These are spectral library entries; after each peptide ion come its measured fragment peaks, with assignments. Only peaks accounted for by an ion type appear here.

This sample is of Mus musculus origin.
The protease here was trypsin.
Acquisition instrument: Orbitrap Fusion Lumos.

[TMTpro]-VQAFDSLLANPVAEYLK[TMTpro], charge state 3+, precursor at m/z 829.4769
mz:120.080; relInt:36; ann:F immonium
mz:136.075; relInt:14; ann:Y immonium
mz:169.133; relInt:29; ann:PV-CO internal
mz:197.128; relInt:16; ann:PV internal
mz:212.103; relInt:5; ann:NP internal
mz:263.102; relInt:7; ann:FD internal
mz:268.165; relInt:14; ann:PVA internal
mz:305.214; relInt:21; ann:tag ion
mz:311.171; relInt:6; ann:NPV internal
mz:334.139; relInt:6; ann:AFD internal
mz:376.287; relInt:6; ann:a1
mz:397.207; relInt:10; ann:PVAE internal
mz:404.282; relInt:30; ann:b1
mz:451.319; relInt:97; ann:y1
mz:532.341; relInt:38; ann:b2
mz:564.403; relInt:50; ann:y2
mz:603.378; relInt:75; ann:b3
mz:727.466; relInt:37; ann:y3
mz:750.446; relInt:39; ann:b4
mz:856.508; relInt:23; ann:y4
mz:865.472; relInt:50; ann:b5
mz:927.545; relInt:39; ann:y5
mz:934.494; relInt:82; ann:b6-H2O
mz:952.504; relInt:100; ann:b6
mz:1037.594; relInt:12; ann:a7
mz:1047.578; relInt:39; ann:b7-H2O
mz:1065.587; relInt:51; ann:b7
mz:1123.665; relInt:24; ann:y7
mz:1178.672; relInt:29; ann:b8
mz:1249.708; relInt:15; ann:b9
mz:1363.750; relInt:11; ann:b10
Chance of being right: 0.99

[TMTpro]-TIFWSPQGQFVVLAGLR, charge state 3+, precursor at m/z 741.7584
mz:120.080; relInt:41; ann:F immonium
mz:159.091; relInt:38; ann:W immonium
mz:175.118; relInt:25; ann:y1
mz:226.118; relInt:29; ann:PQ internal
mz:283.139; relInt:11; ann:PQG internal
mz:305.214; relInt:15; ann:tag ion
mz:345.223; relInt:10; ann:y3
mz:406.261; relInt:39; ann:b1
mz:411.197; relInt:16; ann:PQGQ internal
mz:416.261; relInt:11; ann:y4
mz:491.350; relInt:10; ann:a2
mz:519.345; relInt:62; ann:b2
mz:529.344; relInt:21; ann:y5
mz:628.412; relInt:40; ann:y6
mz:638.418; relInt:12; ann:a3
mz:666.413; relInt:100; ann:b3
mz:727.481; relInt:41; ann:y7
mz:824.497; relInt:16; ann:a4
mz:852.491; relInt:31; ann:b4
mz:874.549; relInt:56; ann:y8
mz:921.514; relInt:15; ann:b5-H2O
mz:939.523; relInt:49; ann:b5
mz:1002.606; relInt:18; ann:y9
mz:1059.628; relInt:85; ann:y10
mz:1170.658; relInt:19; ann:y11-NH3
mz:1187.686; relInt:22; ann:y11
mz:1284.738; relInt:54; ann:y12
Chance of being right: 0.99

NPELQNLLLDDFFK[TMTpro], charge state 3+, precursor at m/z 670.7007
mz:120.080; relInt:63; ann:F immonium
mz:212.103; relInt:8; ann:b2
mz:227.102; relInt:4; ann:PE internal
mz:229.118; relInt:5; ann:LD internal
mz:305.214; relInt:10; ann:tag ion
mz:324.120; relInt:5; ann:b3-NH3
mz:341.145; relInt:9; ann:b3
mz:344.145; relInt:8; ann:LDD internal
mz:356.192; relInt:5; ann:LQN internal
mz:451.319; relInt:100; ann:y1
mz:454.229; relInt:9; ann:b4
mz:468.245; relInt:8; ann:PELQ internal
mz:565.261; relInt:6; ann:b5-NH3
mz:582.287; relInt:15; ann:b5
mz:598.387; relInt:71; ann:y2
mz:679.303; relInt:9; ann:b6-NH3
mz:695.370; relInt:6; ann:PELQNL internal
mz:696.330; relInt:32; ann:b6
mz:745.455; relInt:11; ann:y3
mz:781.419; relInt:4; ann:a7
mz:792.387; relInt:14; ann:b7-NH3
mz:809.413; relInt:31; ann:b7
mz:860.481; relInt:5; ann:y4
mz:905.471; relInt:6; ann:b8-NH3
mz:922.496; relInt:9; ann:b8
mz:975.508; relInt:8; ann:y5
Chance of being right: 0.99